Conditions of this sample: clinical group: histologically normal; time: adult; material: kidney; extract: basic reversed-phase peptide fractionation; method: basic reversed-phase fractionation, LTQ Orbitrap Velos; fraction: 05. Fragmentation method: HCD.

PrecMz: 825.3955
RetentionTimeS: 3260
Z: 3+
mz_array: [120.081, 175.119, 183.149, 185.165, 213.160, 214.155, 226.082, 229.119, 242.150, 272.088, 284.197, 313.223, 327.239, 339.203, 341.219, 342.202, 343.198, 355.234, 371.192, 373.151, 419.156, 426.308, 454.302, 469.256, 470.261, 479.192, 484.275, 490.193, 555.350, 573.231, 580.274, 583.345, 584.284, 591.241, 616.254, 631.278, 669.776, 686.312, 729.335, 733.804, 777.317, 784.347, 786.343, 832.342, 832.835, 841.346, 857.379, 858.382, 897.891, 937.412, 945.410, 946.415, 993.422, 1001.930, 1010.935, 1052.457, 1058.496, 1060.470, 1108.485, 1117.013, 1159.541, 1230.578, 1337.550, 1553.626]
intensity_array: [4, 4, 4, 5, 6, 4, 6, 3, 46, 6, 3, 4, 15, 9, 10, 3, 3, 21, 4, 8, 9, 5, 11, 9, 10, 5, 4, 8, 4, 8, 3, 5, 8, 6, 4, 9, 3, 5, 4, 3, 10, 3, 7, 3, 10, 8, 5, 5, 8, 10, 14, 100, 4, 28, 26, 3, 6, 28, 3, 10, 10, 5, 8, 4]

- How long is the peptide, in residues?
  Residues: 23.

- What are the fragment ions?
  imm. F = 120.081, y(1)+ = 175.119, int IV-CO = 185.165, int IV = 213.160, a(3)+ = 214.155, int VE = 229.119, b(3)+ = 242.150, int GII = 284.197, a(4)+ = 327.239, int PIQ = 339.203, int IVE = 342.202, b(4)+ = 355.234, a(5)+ = 426.308, b(5)+ = 454.302, y(3)+ = 469.256, a(6)+ = 555.350, b(6)+ = 583.345, y(4)+ = 584.284, y(13)++ = 733.804, y(14)++ = 777.317, y(6)+ = 786.343, y(15)-H2O++ = 832.342, y(15)-NH3++ = 832.835, y(15)++ = 841.346, y(7)+ = 857.379, y(16)++ = 897.891, y(17)-H2O++ = 937.412, y(17)++ = 946.415, y(18)-H2O++ = 1001.930, y(18)++ = 1010.935, y(19)++ = 1060.470, y(9)+ = 1108.485, y(20)++ = 1117.013, y(12)+ = 1337.550, y(14)+ = 1553.626

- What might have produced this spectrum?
  AGIIVEPIQSEGGDNHASDDFFR, probability 99%